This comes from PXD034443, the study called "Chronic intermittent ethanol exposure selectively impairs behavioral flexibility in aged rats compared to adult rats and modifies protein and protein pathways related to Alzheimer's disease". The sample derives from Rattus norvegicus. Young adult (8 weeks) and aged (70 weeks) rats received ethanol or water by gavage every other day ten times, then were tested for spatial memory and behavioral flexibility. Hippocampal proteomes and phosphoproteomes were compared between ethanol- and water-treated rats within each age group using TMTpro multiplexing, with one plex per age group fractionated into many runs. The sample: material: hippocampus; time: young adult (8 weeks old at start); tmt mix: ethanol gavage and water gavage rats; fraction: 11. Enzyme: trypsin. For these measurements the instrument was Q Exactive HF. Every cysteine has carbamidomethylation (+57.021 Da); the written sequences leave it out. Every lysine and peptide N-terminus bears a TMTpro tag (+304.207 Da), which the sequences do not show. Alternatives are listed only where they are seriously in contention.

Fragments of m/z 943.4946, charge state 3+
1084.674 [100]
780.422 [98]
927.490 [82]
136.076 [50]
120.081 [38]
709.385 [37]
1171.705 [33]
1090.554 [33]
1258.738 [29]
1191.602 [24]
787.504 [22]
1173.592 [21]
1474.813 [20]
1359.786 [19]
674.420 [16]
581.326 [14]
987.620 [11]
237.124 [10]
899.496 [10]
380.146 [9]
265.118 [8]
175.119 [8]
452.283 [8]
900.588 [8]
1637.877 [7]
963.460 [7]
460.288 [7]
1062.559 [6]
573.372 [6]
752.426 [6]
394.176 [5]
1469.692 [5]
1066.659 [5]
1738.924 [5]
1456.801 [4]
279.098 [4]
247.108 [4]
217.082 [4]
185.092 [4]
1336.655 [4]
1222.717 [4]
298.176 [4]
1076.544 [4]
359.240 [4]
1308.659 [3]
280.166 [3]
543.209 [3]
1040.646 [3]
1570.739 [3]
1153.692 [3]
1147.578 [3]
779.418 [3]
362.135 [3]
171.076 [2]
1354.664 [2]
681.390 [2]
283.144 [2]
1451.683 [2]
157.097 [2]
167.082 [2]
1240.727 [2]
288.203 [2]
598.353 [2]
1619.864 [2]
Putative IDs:
#1 FEQAFYTYDTSSPSILTLTAIR, 0.99
Modified residues: only the fixed ones; Chemical formula: C124[13C]7H199N27[15N]2O40; Theoretical neutral mass: 2827.4605 Da; Error: +0.5 ppm; Intensity explained: 95%; Cleavages seen: 21 of 21; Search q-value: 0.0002; Protein's organism: Rattus norvegicus; Stretches of unproven order: none
Ions assigned: 120.081 imm F; 136.076 imm Y; 157.097 internal SP-CO; 167.082 internal SP-H2O; 175.119 y1; 185.092 internal SP; 217.082 internal DT; 237.124 internal YT-CO; 247.108 internal YT-H2O; 265.118 internal YT; 279.098 internal YD; 280.166 internal PSI-H2O; 288.203 y2; 298.176 internal PSI; 359.240 y3; 362.135 internal TYD-H2O; 380.146 internal TYD; 452.283 b1; 460.288 y4; 543.209 internal YTYD; 573.372 y5; 581.326 b2; 674.420 y6; 681.390 a3; 709.385 b3; 752.426 a4; 780.422 b4; 787.504 y7; 899.496 a5; 900.588 y8; 927.490 b5; 987.620 y9; 1062.559 a6; 1066.659 y10-H2O; 1084.674 y10; 1090.554 b6; 1153.692 y11-H2O; 1171.705 y11; 1173.592 b7-H2O; 1191.602 b7; 1240.727 y12-H2O; 1258.738 y12; 1336.655 b8-H2O; 1354.664 b8; 1359.786 y13; 1451.683 b9-H2O; 1456.801 y14-H2O; 1469.692 b9; 1474.813 y14; 1570.739 b10; 1619.864 y15-H2O; 1637.877 y15; 1738.924 y16